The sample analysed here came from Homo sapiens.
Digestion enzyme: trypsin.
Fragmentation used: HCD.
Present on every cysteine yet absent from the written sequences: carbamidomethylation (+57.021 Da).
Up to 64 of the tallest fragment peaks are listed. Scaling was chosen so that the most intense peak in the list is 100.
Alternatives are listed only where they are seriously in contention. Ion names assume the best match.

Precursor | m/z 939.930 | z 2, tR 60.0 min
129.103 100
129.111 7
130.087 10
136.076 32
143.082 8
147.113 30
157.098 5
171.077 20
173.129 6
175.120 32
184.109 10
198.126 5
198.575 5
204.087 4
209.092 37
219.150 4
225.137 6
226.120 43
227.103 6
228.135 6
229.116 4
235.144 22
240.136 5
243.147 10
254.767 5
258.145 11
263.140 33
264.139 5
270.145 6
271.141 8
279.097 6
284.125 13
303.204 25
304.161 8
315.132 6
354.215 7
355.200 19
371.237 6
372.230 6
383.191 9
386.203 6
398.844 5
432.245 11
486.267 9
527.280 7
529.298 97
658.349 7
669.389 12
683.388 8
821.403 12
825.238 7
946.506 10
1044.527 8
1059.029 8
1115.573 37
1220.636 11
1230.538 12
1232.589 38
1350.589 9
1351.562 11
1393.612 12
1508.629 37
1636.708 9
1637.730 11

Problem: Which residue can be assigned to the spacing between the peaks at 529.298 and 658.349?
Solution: Gap 129.051: glutamate (E), residue mass 129.043.

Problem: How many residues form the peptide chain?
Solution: A total of 15 residues.

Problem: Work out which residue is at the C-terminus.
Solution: Lysine, i.e. K.

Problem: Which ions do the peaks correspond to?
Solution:
147.113: y1
303.204: y3
432.245: y4
529.298: y5
658.349: y6
821.403: y7
1230.538: y10
1393.612: y11
1508.629: y12
1636.708: y13
243.147: b2
371.237: b3
486.267: b4
1350.589: b10
129.103: y1-H2O
130.087: y1-NH3
225.137: b2-H2O
226.120: b2-NH3
354.215: b3-NH3
284.125: internal-PEG
383.191: internal-PEGV
136.076: imm(Y)

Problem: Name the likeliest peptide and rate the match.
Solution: NKKDYYDMYEPEGVK (90%)